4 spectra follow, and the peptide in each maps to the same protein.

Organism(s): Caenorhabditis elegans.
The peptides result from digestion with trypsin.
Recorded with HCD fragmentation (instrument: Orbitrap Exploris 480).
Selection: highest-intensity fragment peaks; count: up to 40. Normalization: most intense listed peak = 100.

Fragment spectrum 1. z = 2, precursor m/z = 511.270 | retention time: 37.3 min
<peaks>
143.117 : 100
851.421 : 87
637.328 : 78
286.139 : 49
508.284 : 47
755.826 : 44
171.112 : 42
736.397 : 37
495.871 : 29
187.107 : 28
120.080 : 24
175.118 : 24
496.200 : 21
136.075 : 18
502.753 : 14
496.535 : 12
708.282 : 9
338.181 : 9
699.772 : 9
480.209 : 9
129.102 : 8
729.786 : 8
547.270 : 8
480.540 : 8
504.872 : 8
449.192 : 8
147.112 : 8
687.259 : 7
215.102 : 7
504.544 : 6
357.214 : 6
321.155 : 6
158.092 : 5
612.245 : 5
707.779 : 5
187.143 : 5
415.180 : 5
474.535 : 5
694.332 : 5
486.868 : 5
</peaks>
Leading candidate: GLDVEGIYR (very high, 99%)
Peak assignments:
<peaks>
143.117 : 100 (a2)
851.421 : 87 (y7)
637.328 : 78 (y5)
286.139 : 49 (b3)
508.284 : 47 (y4)
755.826 : 44 (none)
171.112 : 42 (b2)
736.397 : 37 (y6)
495.871 : 29 (none)
187.107 : 28 (internal-DV-CO)
120.080 : 24 (none)
175.118 : 24 (y1)
496.200 : 21 (none)
136.075 : 18 (Imm-Y)
502.753 : 14 (precursor-NH3 2+)
496.535 : 12 (none)
708.282 : 9 (none)
338.181 : 9 (y2)
699.772 : 9 (none)
480.209 : 9 (none)
129.102 : 8 (none)
729.786 : 8 (none)
547.270 : 8 (none)
480.540 : 8 (none)
504.872 : 8 (none)
449.192 : 8 (none)
147.112 : 8 (none)
687.259 : 7 (none)
215.102 : 7 (internal-DV)
504.544 : 6 (none)
357.214 : 6 (none)
321.155 : 6 (y2-NH3)
158.092 : 5 (y1-NH3)
612.245 : 5 (none)
707.779 : 5 (none)
187.143 : 5 (none)
415.180 : 5 (none)
474.535 : 5 (none)
694.332 : 5 (none)
486.868 : 5 (none)
</peaks>

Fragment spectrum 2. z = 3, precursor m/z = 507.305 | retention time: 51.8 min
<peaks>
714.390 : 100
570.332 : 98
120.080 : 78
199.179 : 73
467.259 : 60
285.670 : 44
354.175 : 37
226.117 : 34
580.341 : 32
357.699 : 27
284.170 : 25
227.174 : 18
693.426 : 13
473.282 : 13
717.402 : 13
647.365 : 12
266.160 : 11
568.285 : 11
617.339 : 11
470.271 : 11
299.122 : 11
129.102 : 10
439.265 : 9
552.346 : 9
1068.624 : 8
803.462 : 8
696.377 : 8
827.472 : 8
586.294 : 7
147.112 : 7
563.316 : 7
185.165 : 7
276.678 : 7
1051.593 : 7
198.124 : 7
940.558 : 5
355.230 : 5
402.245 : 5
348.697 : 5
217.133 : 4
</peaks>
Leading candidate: LLPQQLIPFSVHK (very high, 99%)
Peak assignments:
<peaks>
714.390 : 100 (y6)
570.332 : 98 (none)
120.080 : 78 (Imm-F)
199.179 : 73 (a2)
467.259 : 60 (internal-LPQQ)
285.670 : 44 (none)
354.175 : 37 (internal-PQQ)
226.117 : 34 (internal-PQ)
580.341 : 32 (b5)
357.699 : 27 (y6 2+)
284.170 : 25 (y2)
227.174 : 18 (b2)
693.426 : 13 (b6)
473.282 : 13 (none)
717.402 : 13 (none)
647.365 : 12 (y11 2+)
266.160 : 11 (y2-H2O)
568.285 : 11 (internal-PFSVH)
617.339 : 11 (y5)
470.271 : 11 (y4)
299.122 : 11 (none)
129.102 : 10 (y1-H2O)
439.265 : 9 (none)
552.346 : 9 (a5)
1068.624 : 8 (y9)
803.462 : 8 (none)
696.377 : 8 (y6-H2O)
827.472 : 8 (y7)
586.294 : 7 (none)
147.112 : 7 (y1)
563.316 : 7 (b5-NH3)
185.165 : 7 (none)
276.678 : 7 (none)
1051.593 : 7 (y9-NH3)
198.124 : 7 (internal-PQ-CO)
940.558 : 5 (y8)
355.230 : 5 (internal-QLI)
402.245 : 5 (none)
348.697 : 5 (y6-H2O 2+)
217.133 : 4 (none)
</peaks>

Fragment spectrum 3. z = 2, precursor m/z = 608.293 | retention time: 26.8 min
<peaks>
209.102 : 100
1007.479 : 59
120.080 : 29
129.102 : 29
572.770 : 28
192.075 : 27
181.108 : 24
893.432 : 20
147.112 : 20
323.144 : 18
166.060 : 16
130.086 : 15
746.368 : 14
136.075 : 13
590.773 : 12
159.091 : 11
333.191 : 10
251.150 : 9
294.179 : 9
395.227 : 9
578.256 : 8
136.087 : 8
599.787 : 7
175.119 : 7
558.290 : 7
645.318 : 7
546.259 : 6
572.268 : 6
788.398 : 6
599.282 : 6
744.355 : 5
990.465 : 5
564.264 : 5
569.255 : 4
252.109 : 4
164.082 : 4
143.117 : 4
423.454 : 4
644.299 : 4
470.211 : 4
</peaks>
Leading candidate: AHNFTSYTFK (very high, 99%)
Peak assignments:
<peaks>
209.102 : 100 (b2)
1007.479 : 59 (y8)
120.080 : 29 (Imm-F)
129.102 : 29 (y1-H2O)
572.770 : 28 (y9 2+)
192.075 : 27 (none)
181.108 : 24 (a2)
893.432 : 20 (y7)
147.112 : 20 (y1)
323.144 : 18 (b3)
166.060 : 16 (none)
130.086 : 15 (y1-NH3)
746.368 : 14 (y6)
136.075 : 13 (Imm-Y)
590.773 : 12 (none)
159.091 : 11 (none)
333.191 : 10 (none)
251.150 : 9 (none)
294.179 : 9 (y2)
395.227 : 9 (y3)
578.256 : 8 (none)
136.087 : 8 (none)
599.787 : 7 (precursor-H2O 2+ iso1)
175.119 : 7 (none)
558.290 : 7 (y4)
645.318 : 7 (y5)
546.259 : 6 (none)
572.268 : 6 (none)
788.398 : 6 (none)
599.282 : 6 (precursor-H2O 2+)
744.355 : 5 (none)
990.465 : 5 (none)
564.264 : 5 (y9-NH3 2+)
569.255 : 4 (none)
252.109 : 4 (internal-HN)
164.082 : 4 (none)
143.117 : 4 (none)
423.454 : 4 (none)
644.299 : 4 (none)
470.211 : 4 (b4)
</peaks>

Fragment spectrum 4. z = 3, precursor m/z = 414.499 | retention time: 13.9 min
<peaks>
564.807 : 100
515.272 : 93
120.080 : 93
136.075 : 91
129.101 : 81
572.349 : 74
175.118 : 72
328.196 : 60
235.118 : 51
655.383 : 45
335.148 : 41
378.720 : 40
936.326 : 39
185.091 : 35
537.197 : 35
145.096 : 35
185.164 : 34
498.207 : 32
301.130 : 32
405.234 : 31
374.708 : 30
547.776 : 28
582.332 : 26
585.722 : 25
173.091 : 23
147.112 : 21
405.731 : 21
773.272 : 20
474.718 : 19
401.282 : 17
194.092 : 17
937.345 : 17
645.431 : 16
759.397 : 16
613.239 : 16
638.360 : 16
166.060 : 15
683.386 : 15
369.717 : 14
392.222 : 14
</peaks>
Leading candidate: APHYC[Carbamidomethyl]DYC[Carbamidomethyl]R (very high, 99%)
Peak assignments:
<peaks>
564.807 : 100 (none)
515.272 : 93 (none)
120.080 : 93 (none)
136.075 : 91 (Imm-Y)
129.101 : 81 (none)
572.349 : 74 (none)
175.118 : 72 (y1)
328.196 : 60 (none)
235.118 : 51 (none)
655.383 : 45 (none)
335.148 : 41 (y2)
378.720 : 40 (none)
936.326 : 39 (y6)
185.091 : 35 (none)
537.197 : 35 (y7 2+)
145.096 : 35 (none)
185.164 : 34 (none)
498.207 : 32 (y3)
301.130 : 32 (none)
405.234 : 31 (none)
374.708 : 30 (none)
547.776 : 28 (none)
582.332 : 26 (none)
585.722 : 25 (y8 2+)
173.091 : 23 (none)
147.112 : 21 (none)
405.731 : 21 (none)
773.272 : 20 (y5)
474.718 : 19 (none)
401.282 : 17 (none)
194.092 : 17 (none)
937.345 : 17 (none)
645.431 : 16 (none)
759.397 : 16 (none)
613.239 : 16 (y4)
638.360 : 16 (none)
166.060 : 15 (none)
683.386 : 15 (none)
369.717 : 14 (none)
392.222 : 14 (none)
</peaks>

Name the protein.
Chimerin 2 (chin-1, Q965N4).

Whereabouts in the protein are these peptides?
AHNFTSYTFK (171-180), APHYCDYCR (181-189), GLDVEGIYR (262-270), LLPQQLIPFSVHK (312-324).

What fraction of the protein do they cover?
Coverage by residue: 41 of 421 (10%).